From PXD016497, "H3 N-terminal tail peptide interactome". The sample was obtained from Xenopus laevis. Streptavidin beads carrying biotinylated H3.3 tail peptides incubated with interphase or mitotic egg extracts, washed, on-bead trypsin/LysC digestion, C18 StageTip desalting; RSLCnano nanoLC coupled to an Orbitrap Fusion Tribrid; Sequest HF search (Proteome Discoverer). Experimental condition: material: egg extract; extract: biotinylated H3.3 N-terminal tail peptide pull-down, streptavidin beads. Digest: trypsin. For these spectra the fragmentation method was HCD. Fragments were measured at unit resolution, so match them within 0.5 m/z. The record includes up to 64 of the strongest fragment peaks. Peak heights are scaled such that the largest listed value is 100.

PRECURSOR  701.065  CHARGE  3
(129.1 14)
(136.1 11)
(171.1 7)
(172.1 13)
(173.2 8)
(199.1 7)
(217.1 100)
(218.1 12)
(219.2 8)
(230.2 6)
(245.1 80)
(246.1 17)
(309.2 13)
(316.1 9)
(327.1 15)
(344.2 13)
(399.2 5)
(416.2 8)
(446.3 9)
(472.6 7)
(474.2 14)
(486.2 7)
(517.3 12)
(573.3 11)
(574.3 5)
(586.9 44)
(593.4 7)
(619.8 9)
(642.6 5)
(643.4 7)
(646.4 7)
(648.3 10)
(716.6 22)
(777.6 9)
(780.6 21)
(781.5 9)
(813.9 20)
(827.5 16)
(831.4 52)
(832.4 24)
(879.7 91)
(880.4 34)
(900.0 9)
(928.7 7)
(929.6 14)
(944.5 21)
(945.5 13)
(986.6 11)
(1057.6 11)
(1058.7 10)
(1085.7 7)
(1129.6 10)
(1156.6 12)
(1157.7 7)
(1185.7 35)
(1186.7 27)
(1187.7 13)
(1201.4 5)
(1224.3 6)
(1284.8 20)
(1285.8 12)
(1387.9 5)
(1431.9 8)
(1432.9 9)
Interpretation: MLVPTQFVGAIIGKEGATIR, probability 0.99
Modified residues: none
Monoisotopic mass: 2100.1765 Da
Share of listed intensity explained: 62%
Matched peaks: 217.1 (a(2)); 245.1 (b(2)); 316.1 (a(3)); 344.2 (b(3)); 416.2 (y(8)++); 517.3 (y(5)); 586.9 (y(17)+++); 593.4 (y(12)++); 619.8 (y(18)+++); 643.4 (y(13)++); 646.4 (y(6)); 716.6 (y(14)++); 780.6 (y(15)++); 831.4 (y(8)); 832.4 (y(8) iso1); 879.7 (y(17)++); 944.5 (y(9)); 945.5 (y(9) iso1); 1057.6 (y(10)); 1157.7 (b(11)); 1185.7 (y(12)); 1186.7 (y(12) iso1); 1284.8 (y(13)); 1285.8 (y(13) iso1); 1431.9 (y(14)); 1432.9 (y(14) iso1)